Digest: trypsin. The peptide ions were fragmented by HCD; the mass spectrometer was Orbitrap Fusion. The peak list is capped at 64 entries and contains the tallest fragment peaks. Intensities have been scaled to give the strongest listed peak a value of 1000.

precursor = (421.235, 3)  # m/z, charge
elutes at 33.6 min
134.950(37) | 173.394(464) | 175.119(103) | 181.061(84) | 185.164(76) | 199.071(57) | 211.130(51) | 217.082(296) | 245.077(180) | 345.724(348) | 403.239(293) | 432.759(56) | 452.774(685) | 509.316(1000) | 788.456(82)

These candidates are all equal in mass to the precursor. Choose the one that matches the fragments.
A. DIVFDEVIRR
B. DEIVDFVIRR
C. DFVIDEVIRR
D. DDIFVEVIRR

Which one? B, DEIVDFVIRR. Matched b and y ions: 1 for A, 6 for B, 1 for C and 1 for D.

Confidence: 0.99
Fragment matches:
  509.316 y8++
  452.774 y7++
  345.724 y5++
  217.082 a2+
  403.239 y6++
  245.077 b2+
  175.119 y1+